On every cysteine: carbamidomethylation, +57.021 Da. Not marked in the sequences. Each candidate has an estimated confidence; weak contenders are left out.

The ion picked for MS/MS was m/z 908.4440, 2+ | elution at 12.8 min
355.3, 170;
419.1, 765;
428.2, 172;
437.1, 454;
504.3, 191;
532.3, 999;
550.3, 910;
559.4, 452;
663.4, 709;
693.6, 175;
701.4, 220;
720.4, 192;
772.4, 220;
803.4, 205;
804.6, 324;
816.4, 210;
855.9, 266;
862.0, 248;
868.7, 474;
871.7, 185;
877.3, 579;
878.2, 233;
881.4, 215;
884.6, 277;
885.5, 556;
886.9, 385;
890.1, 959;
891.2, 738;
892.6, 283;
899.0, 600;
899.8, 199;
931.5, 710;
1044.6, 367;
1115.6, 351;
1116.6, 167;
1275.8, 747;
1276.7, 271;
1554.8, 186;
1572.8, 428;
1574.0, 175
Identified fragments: 355.3 -> y3-H2O+ | 428.2 -> b4+ | 701.4 -> b6+ or y7+ | 772.4 -> b7+ | 816.4 -> y8+ | 885.5 -> b8+ | 899.0 -> parent-H2O++ | 931.5 -> y9+ | 1044.6 -> y10+ | 1115.6 -> y11+ | 1116.6 -> y11+ iso1 | 1275.8 -> y12+ | 1276.7 -> y12+ iso1 | 1554.8 -> b15-H2O+ | 1572.8 -> b15+ | 1574.0 -> b15+ iso1
Likeliest peptide: IQDALCALDDSGALEPK
Match confidence: secure, 99%
Mods: only the fixed ones; Chemical formula: C76H126N20O29S; Precursor mass error: +0.8 ppm; Explained intensity: 35%; Cleavages seen: 7 of 16; From protein: Sorting nexin-19 (Snx19, Q6P4T1); Position in protein: 402-418; Measured neutral mass: 1814.873 Da; Order not fixed by the main ion series: I1-A4, D10-E15, P16-K17

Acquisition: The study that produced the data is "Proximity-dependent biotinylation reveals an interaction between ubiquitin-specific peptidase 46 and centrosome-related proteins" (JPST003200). The sample derives from Mus musculus. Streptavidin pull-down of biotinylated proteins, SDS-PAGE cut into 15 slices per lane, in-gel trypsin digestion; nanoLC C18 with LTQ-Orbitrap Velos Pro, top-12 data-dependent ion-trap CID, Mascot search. Conditions of this sample: strain: Neuro2a; material: cells; treatment: biotin; extract: streptavidin pull-down, SDS-PAGE gel slice, in-gel trypsin digest; method: nanoLC C18, LTQ-Orbitrap Velos Pro, data-dependent CID. Enzyme used for proteolysis: trypsin. Fragment masses are of low resolution, good to about 0.5 m/z.